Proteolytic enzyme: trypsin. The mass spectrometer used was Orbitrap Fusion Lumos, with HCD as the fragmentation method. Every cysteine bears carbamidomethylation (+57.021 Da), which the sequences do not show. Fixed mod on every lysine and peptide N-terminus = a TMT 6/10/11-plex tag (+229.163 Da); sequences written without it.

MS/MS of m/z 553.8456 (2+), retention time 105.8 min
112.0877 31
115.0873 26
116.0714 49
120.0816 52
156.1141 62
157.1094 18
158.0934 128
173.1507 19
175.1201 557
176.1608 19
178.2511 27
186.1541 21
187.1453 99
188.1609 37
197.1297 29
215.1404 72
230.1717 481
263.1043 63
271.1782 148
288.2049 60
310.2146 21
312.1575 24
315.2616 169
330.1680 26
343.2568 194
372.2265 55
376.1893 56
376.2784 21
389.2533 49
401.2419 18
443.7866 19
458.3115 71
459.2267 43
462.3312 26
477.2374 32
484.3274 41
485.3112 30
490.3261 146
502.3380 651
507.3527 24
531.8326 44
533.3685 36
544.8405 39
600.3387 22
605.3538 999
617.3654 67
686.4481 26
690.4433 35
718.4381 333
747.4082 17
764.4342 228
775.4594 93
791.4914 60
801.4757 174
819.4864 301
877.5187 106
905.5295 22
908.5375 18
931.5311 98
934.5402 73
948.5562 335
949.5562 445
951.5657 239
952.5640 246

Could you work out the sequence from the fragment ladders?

With a charge of 2+, the precursor at m/z 553.8456 amounts to 1105.677 Da as a neutral molecule.

Series: y; read from: C-terminus; start: water plus a proton (19.018):
y1 175.1201: +156.1023 = R
y2 288.2049: +113.0848 = L/I
y3 389.2533: +101.0484 = T
y4 502.3380: +113.0847 = L/I
y5 617.3654: +115.0274 = D
y6 764.4342: +147.0688 = F
Delta (MH+ - last y): 342.25 = L/I with the terminal +229.16

Start at 1.007 (a proton) and follow the b series from the N-terminus:
b1 343.2568: +342.2495 = L/I with the terminal +229.16
b2 490.3261: +147.0693 = F
b3 605.3538: +115.0277 = D
b4 718.4381: +113.0843 = L/I
b5 819.4864: +101.0483 = T
From the end of the b ladder to the whole peptide (MH+, less water): 269.19 = possibly L/I + R

Sequence matched: IFDLTLR (theoretical mass 1105.670 Da). The ladders do not distinguish L from I.

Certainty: 0.99
What each peak is:
mz,ion
112.09,imm R-NH3
120.08,imm F
157.11,y(1)-H2O
158.09,y(1)-NH3
175.12,y(1)
187.15,internal-LT-CO
197.13,internal-LT-H2O
215.14,internal-LT
230.17,intact tag
263.10,internal-FD
271.18,y(2)-NH3
288.20,y(2)
312.16,internal-DLT-H2O
315.26,a(1)
330.17,internal-DLT
343.26,b(1)
372.23,y(3)-NH3
376.19,internal-FDL
389.25,y(3)
462.33,a(2)
477.24,internal-FDLT
484.33,y(4)-H2O
485.31,y(4)-NH3
490.33,b(2)
502.34,y(4)
544.84,parent-H2O²⁺
600.34,y(5)-NH3
605.35,b(3)
617.37,y(5)
690.44,a(4)
718.44,b(4)
747.41,y(6)-NH3
764.43,y(6)
791.49,a(5)
801.48,b(5)-H2O
819.49,b(5)